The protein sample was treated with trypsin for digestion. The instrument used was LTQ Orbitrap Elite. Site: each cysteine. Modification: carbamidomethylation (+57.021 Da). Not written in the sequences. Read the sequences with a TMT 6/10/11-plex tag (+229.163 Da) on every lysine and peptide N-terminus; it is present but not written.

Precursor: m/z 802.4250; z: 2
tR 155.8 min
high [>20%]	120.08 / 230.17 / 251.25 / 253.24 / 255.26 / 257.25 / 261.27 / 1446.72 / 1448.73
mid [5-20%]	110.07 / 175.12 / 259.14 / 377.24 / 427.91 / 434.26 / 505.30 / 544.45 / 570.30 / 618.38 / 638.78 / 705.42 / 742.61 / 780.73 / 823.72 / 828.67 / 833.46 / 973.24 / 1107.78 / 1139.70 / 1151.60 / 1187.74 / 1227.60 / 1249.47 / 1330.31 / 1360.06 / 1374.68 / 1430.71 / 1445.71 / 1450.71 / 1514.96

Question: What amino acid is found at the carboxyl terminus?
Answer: Arginine, i.e. R.

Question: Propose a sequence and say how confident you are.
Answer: {"FGALSQNSFFTR": "firm, 99%"}

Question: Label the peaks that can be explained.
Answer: 120.08 is immonium F, 175.12 is y1, 230.17 is intact tag, 259.14 is y2-NH3, 377.24 is b1, 434.26 is b2, 505.30 is b3, 570.30 is y4, 618.38 is b4, 705.42 is b5

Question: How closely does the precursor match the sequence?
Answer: That is an error of -0.2 ppm, since the calculated m/z is 802.4251.

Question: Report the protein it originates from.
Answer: Protein TBATA (MGAL_10B048686, A0A8B6BVV3), residues 49 to 60.

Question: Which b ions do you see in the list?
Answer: b1, b2, b3, b4 and b5.

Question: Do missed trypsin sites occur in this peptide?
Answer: No, none.